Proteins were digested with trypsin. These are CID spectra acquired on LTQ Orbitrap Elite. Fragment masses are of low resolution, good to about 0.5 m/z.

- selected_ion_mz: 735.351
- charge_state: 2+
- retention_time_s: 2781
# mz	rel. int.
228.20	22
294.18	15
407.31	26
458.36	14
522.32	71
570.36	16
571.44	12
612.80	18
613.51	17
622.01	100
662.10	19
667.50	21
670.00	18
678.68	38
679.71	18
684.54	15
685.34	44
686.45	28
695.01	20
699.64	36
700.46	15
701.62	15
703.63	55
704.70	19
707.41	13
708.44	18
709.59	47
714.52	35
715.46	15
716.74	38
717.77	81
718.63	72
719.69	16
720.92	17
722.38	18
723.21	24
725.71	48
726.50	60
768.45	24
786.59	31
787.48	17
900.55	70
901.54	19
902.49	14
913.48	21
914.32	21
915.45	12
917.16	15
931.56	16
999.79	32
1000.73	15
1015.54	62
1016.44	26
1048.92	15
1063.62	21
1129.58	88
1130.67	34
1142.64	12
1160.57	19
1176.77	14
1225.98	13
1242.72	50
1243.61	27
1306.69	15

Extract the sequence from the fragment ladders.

The precursor, m/z 735.351 with charge state 2+, has neutral mass 1468.687 Da.

y ladder from the C-terminus, baseline water + proton = 19.018:
y2 294.18: +275.16 = a gap that may be F + K/Q, or K/Q + M(+15.99) (this step gives no order)
y3 407.31: +113.13 = L/I
y4 522.32: +115.01 = D
y5 685.34: +163.02 = Y
y6 786.59: +101.25 = T
y7 900.55: +113.96 = N
y8 1015.54: +114.99 = D
y9 1129.58: +114.04 = N
y10 1242.72: +113.14 = L/I
MH+ minus the last y ion: 226.97 = a gap that may be A + R, or K/Q + V, or L/I + N (this step gives no order)

Stepping through the b ions from the N-terminus, beginning from a proton (1.007):
b2 228.20: +227.19 = a gap that may be A + R, or K/Q + V, or L/I + N (this step gives no order)
b ion 570.36: +342.16 = a gap that may be R + W (this step gives no order)
b ion 684.54: +114.18 = N
b ion 1063.62: +379.08 = unidentified residues
b ion 1176.77: +113.15 = L/I
What is left from the last b ion to MH+ less water: 274.91 = a gap that may be F + K/Q, or K/Q + M(+15.99) (this step gives no order)

The steps fix {227.19}LNDNTYDL{275.16}, where a mass stands for residues that they leave open. Any L could be I.

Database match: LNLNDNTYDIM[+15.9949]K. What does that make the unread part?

- LN: calculated 227.127, observed 227.19
- M[+15.9949]K: calculated 275.130, observed 275.16
The whole peptide comes to 1468.687 Da, against 1468.687 measured.

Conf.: 99%
Peak assignments:
mz,ion
228.20,b(2)
294.18,y(2)
407.31,y(3)
522.32,y(4)
570.36,b(5)
622.01,y(10)++
667.50,y(5)-H2O or b(6)-NH3
684.54,b(6)
685.34,y(5)
726.50,parent-H2O++
768.45,b(7)-NH3 or y(6)-H2O
786.59,y(6)
787.48,y(6) iso1
900.55,y(7)
901.54,y(7) iso1
931.56,b(8)-NH3
1015.54,y(8)
1016.44,y(8) iso1
1063.62,b(9)
1129.58,y(9)
1130.67,y(9) iso1
1176.77,b(10)
1242.72,y(10)
1243.61,y(10) iso1
1306.69,b(11)-NH3